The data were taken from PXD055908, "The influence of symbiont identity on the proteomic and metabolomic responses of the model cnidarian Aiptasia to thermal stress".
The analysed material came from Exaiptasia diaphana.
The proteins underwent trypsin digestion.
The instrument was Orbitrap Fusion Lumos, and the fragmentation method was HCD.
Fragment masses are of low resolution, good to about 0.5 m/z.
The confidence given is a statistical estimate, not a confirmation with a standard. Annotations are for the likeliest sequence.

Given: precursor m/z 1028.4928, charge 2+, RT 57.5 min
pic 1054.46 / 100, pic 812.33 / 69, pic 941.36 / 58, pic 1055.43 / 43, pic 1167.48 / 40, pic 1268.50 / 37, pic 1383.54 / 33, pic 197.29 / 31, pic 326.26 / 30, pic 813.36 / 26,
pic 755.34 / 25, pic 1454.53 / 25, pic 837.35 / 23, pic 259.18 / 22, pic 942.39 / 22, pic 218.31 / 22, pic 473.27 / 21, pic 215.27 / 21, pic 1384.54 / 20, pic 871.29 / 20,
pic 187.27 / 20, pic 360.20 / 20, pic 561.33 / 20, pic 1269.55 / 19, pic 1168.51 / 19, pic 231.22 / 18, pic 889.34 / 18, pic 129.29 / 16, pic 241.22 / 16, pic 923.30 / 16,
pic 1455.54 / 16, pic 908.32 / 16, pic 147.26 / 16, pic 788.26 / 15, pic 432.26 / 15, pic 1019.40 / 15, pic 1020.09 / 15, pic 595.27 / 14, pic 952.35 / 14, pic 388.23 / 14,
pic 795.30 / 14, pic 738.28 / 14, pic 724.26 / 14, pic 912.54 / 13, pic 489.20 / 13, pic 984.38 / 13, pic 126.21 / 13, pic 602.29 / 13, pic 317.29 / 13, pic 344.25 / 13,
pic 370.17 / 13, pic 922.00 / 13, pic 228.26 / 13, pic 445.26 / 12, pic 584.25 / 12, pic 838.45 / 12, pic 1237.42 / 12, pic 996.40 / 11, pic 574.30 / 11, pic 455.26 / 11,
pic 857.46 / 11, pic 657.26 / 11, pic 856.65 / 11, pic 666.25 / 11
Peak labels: 1054.46 -> y9, 812.33 -> y7, 941.36 -> y8, 1055.43 -> y9 M+1, 1167.48 -> y10, 1268.50 -> y11, 1383.54 -> y12, 326.26 -> b3-H2O, 813.36 -> y7 M+1, 755.34 -> y6, 1454.53 -> y13, 942.39 -> y8 M+1, 218.31 -> y2, 473.27 -> b4, 215.27 -> b2, 1384.54 -> y12 M+1, 871.29 -> b8-H2O, 187.27 -> a2, 561.33 -> y5, 1269.55 -> y11 M+1, 1168.51 -> y10 M+1, 889.34 -> b8, 923.30 -> y8-H2O, 1455.54 -> y13 M+1, 147.26 -> y1, 788.26 -> b7, 432.26 -> y4, 1019.40 -> parent-H2O 2+, 795.30 -> y7-NH3, 738.28 -> y6-NH3, 984.38 -> b9-H2O, 602.29 -> b5, 317.29 -> y3, 344.25 -> b3, 445.26 -> a4, 584.25 -> b5-H2O or y10 2+, 574.30 -> a5, 455.26 -> b4-H2O
What it could be:
#1 LTEEEADTILEGH[Carbamidomethyl]EDVAK (likely)